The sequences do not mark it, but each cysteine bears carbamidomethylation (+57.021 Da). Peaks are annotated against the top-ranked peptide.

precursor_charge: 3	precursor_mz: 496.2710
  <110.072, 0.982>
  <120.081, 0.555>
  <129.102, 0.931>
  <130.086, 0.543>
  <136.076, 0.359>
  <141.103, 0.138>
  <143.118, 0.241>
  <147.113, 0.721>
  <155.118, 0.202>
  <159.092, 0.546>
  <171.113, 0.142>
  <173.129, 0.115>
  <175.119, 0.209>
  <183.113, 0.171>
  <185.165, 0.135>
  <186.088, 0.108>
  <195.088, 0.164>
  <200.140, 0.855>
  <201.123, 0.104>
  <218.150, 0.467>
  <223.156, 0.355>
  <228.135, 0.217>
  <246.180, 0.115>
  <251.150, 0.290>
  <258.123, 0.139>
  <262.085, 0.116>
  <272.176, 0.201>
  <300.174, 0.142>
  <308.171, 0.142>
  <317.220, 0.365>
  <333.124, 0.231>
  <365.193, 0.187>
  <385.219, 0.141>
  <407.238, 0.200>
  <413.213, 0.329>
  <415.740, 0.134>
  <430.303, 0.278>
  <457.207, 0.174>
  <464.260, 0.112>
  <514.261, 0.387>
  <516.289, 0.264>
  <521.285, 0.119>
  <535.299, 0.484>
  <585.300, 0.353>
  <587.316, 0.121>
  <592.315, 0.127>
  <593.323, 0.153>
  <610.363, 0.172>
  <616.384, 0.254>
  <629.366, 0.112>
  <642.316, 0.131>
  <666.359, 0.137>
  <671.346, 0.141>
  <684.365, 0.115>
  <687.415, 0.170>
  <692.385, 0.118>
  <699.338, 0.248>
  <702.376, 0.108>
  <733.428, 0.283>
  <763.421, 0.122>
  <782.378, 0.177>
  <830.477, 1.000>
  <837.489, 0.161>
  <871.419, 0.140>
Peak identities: y1 at 147.113, y2 at 218.150, y3 at 317.220, y4 at 430.303, y5 at 616.384, y6 at 687.415, b3 at 385.219, b4 at 514.261, b5 at 585.300, b6 at 642.316, b7 at 699.338, b9 at 871.419, y1-H2O at 129.102, y1-NH3 at 130.086, y2-H2O at 200.140, y2-NH3 at 201.123, b8-H2O at 782.378, a7 at 671.346, internal AGG at 186.088, imm(W) at 159.092
First choice: LRDEAGGTAWLVAK, probability 99%
Formula: C66H107N19O20 | Calculated mass: 1485.7940 Da | Matched intensity: 41% | Bond coverage: 11 of 13 | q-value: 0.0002 | Observed mass: 1485.791 Da

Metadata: The protease here was trypsin. Fragment spectra were generated by HCD and measured on Q Exactive.